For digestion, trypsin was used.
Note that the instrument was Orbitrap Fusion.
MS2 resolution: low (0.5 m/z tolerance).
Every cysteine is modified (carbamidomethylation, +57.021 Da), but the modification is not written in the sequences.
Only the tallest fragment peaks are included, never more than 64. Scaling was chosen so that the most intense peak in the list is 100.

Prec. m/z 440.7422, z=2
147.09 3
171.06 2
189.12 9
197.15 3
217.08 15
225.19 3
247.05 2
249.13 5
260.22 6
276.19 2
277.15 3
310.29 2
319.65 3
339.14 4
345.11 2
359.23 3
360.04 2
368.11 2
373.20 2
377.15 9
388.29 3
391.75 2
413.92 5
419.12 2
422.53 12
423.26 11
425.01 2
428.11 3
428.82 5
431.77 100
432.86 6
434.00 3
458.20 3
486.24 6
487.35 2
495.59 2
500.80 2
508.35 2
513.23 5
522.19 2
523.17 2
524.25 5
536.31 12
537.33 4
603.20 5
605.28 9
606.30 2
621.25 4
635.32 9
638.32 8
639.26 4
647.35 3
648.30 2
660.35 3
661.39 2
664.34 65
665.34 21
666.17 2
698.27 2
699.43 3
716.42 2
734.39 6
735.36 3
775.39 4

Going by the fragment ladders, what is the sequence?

From precursor m/z 440.7422 and charge 2+, the neutral mass comes to 879.470 Da.

y ions in order from the C-terminus, measured from water plus a proton (19.018):
y1 147.09: +128.07 = K/Q
y2 260.22: +113.13 = L/I
y3 373.20: +112.98 = L/I
y4 536.31: +163.11 = Y
y5 664.34: +128.03 = K/Q
The last y ion falls 216.14 short of MH+, which corresponds to a gap that could be D + T, or E + S

The b ladder begins at 1.007 (a proton) and is read from the N-terminus:
b2 217.08: +216.07 = a gap that could be D + T, or E + S
b3 345.11: +128.03 = K/Q
b5 621.25: +276.14 = a gap that could be E + F, or E + M(+15.99), or L/I + Y
b6 734.39: +113.14 = L/I
How far from the last b ion to MH+ minus water? 128.08 = K/Q

The steps fix {216.07}(K/Q)YLL(K/Q), where a mass stands for residues that they leave open. Read L as L or I.

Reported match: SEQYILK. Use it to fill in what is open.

216.07 Da is SE, whose residues add up to 216.075.
The peptide's calculated mass is 879.470 Da.

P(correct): 98%
Marked peaks: y1 at 147.09 | y2 at 260.22 | y3 at 373.20 | y4 at 536.31 | y5 at 664.34 | b2 at 217.08 | b3 at 345.11 | b5 at 621.25 | b6 at 734.39 | y5-NH3 at 647.35 | y6-H2O at 775.39 | b5-H2O at 603.20 | b6-H2O at 716.42 | a2 at 189.12 | prec-H2O++ at 431.77 | y4 13C at 537.33 | y5-NH3 13C at 648.30 | y5 13C at 665.34 | b6 13C at 735.36